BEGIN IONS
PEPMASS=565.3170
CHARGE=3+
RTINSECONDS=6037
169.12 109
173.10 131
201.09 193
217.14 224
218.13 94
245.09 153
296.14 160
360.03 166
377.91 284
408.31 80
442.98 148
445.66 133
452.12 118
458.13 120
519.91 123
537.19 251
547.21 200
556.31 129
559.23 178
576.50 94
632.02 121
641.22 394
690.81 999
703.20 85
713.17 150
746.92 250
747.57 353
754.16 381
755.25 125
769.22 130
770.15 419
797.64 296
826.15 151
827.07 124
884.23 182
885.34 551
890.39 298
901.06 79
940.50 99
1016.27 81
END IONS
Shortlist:
#1 VTIVEMMPHVVPTLK [almost certain]
Precursor mass error: -0.9 ppm
Matched intensity: 35%
Bond coverage: 6 of 14
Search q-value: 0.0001
Measured neutral mass: 1692.929 Da
Order taken from the database: V1-T2, E5-M7, P8-H9, P12-K15
Interpreted peaks: y4 at 458.13, y8 at 890.39, y8^2+ at 445.66, y11^2+ at 641.22, y12^2+ at 690.81, y13^2+ at 747.57, b2 at 201.09, b9^2+ at 519.91, b3-H2O at 296.14, a2 at 173.10

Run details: Protease: trypsin. Spectra from Orbitrap Fusion Lumos, fragmentation method HCD. Fragment masses are of low resolution, good to about 0.5 m/z.